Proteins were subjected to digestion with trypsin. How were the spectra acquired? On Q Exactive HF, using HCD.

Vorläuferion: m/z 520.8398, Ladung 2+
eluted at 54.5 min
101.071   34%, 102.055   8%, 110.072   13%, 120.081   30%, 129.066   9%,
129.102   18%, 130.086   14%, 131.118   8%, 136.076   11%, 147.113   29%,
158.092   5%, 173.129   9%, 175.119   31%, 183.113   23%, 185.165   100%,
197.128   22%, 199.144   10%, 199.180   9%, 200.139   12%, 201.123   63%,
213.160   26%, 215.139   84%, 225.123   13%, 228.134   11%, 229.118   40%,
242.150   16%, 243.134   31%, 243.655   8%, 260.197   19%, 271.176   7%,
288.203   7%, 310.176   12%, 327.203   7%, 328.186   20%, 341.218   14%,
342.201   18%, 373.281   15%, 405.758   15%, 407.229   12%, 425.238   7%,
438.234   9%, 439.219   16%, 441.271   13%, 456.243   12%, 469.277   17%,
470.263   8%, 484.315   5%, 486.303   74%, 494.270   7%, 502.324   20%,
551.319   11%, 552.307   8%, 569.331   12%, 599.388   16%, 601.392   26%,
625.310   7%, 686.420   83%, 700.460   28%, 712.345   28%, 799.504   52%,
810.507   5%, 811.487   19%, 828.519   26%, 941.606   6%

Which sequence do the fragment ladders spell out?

From precursor m/z 520.8398 and charge 2+, the neutral mass comes to 1039.665 Da.

In the y series, reading runs from the C-terminus and begins at water plus a proton (19.018):
y1 147.113: +128.095 = K
y2 260.197: +113.084 = L/I
y3 373.281: +113.084 = L/I
y4 502.324: +129.043 = E
y5 601.392: +99.068 = V
y6 700.460: +99.068 = V
y7 828.519: +128.059 = Q
y8 941.606: +113.087 = L/I
From the final y ion to the whole peptide (MH+): 99.07 = V

b series read N-terminus first; origin at a proton (1.007):
b2 213.160: +212.153 = a gap that fits L/I + V (order open)
b3 341.218: +128.058 = Q

Record: peptide VLQVVELIK, matched; mass 1039.664 Da, calculated. These steps cannot tell L from I.

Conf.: 99%
Identified fragments: 147.11 y1, 260.20 y2, 373.28 y3, 502.32 y4, 601.39 y5, 700.46 y6, 828.52 y7, 941.61 y8, 213.16 b2, 341.22 b3, 129.10 y1-H2O, 130.09 y1-NH3, 484.32 y4-H2O, 810.51 y7-H2O, 811.49 y7-NH3, 405.76 y7-H2O++, 185.17 a2, 310.18 int VVE-H2O, 327.20 int QVV, 328.19 int VVE, 342.20 int VEL, 441.27 int VVEL, 456.24 int QVVE, 101.07 Q immonium, 102.06 E immonium